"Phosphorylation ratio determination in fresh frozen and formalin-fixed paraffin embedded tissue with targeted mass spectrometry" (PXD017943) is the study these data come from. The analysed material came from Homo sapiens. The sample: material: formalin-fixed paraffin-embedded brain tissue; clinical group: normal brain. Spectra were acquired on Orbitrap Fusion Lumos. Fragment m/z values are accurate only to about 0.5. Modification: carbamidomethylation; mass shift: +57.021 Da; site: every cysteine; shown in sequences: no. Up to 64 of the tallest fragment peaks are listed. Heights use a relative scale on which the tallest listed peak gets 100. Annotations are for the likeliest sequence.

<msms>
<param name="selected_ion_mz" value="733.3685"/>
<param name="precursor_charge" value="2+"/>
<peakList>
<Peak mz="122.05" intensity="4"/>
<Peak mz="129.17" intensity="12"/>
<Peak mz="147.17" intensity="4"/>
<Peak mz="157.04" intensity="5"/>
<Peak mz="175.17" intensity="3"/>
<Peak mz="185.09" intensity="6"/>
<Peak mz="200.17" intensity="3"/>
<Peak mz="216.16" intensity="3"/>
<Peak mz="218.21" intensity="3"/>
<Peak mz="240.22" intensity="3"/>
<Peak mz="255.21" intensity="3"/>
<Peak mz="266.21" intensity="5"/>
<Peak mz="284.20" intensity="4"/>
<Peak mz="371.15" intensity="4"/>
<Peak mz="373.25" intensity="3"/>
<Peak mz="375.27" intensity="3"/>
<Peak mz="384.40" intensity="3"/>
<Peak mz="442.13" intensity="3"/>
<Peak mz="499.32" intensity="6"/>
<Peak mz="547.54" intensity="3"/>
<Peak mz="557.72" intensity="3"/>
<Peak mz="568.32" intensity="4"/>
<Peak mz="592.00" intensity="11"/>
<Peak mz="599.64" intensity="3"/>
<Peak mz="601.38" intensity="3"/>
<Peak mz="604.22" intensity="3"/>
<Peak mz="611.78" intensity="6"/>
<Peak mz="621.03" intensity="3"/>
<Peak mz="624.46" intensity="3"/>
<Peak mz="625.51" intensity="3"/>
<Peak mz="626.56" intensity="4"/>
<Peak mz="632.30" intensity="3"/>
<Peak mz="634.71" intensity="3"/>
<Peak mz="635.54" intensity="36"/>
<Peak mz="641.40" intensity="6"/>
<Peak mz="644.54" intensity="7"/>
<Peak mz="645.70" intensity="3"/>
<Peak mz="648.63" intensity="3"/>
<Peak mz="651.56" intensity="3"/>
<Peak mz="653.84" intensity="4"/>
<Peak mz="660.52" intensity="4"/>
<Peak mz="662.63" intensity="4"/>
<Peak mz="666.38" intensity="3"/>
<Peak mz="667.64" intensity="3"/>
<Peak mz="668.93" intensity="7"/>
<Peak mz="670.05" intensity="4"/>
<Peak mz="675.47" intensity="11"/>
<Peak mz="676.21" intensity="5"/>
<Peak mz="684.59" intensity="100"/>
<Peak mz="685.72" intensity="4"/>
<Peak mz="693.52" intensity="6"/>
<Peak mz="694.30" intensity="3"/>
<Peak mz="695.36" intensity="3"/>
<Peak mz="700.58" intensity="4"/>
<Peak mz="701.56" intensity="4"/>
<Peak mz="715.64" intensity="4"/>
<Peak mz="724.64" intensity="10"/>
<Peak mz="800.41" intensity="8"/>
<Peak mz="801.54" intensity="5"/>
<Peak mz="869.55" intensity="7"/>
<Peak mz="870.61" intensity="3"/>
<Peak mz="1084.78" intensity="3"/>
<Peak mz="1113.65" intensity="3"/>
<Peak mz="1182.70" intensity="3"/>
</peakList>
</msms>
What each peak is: 147.17 y1, 218.21 y2, 604.22 y5, 800.41 y7, 1182.70 y10, 592.00 y10++, 185.09 b2, 284.20 b3, 371.15 b4, 499.32 b5, 666.38 b6, 129.17 y1-H2O, 200.17 y2-H2O, 869.55 y8-H3PO4, 266.21 b3-H2O, 568.32 b6-H3PO4, 157.04 a2, 684.59 p-H3PO4++, 724.64 p-H2O++, 801.54 y7 isotope, 870.61 y8-H3PO4 isotope
Peptide: SPVSKS(ph)PVEEKAK (very high)
PTMs: phosphorylation on S6; Elemental formula: C60H105N16O24P; Share of listed intensity explained: 51%; From protein: Neurofilament medium polypeptide (NEFM, P07197); Species: Homo sapiens; Stretches of unproven order: S1-P2, P7-V8, E9-K11